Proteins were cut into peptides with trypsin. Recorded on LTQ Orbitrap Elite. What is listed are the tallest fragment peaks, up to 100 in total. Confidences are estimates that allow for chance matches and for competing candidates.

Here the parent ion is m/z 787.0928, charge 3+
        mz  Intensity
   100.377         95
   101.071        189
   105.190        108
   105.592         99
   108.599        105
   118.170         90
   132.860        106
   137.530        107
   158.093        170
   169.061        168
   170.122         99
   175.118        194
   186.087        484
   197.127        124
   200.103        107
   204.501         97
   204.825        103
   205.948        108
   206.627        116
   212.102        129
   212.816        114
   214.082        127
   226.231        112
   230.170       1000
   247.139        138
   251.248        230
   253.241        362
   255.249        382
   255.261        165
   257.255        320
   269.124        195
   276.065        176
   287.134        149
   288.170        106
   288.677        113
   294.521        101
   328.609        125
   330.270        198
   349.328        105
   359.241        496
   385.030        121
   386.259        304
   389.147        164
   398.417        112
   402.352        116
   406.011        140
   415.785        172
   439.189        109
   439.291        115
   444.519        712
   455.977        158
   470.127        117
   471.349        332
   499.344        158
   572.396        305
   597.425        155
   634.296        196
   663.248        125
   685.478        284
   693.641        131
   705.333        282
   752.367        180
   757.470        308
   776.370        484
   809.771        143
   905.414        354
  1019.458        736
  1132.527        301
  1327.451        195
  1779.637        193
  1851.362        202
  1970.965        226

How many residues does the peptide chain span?
A total of 20 residues.

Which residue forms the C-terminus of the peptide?
That is arginine (R).

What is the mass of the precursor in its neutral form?
2358.257 Da, the result of (m/z minus 1.00728) times 3.

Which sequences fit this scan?
GQTLK[TMT6plex]LTGAQINEAAC[Carbamidomethyl]DLAR
Reliability: 99%

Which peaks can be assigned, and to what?
101.071 (immonium Q), 158.093 (a2), 169.061 (b2-NH3), 175.118 (y1), 186.087 (b2), 230.170 (tag ion), 269.124 (b3-H2O), 287.134 (b3), 359.241 (y3), 389.147 (int(C[Carbamidomethyl]DL)), 572.396 (int(TLK[TMT6plex])), 634.296 (y5), 685.478 (int(TLK[TMT6plex]L)), 705.333 (y6), 757.470 (b5), 776.370 (y7), 905.414 (y8), 1019.458 (y9)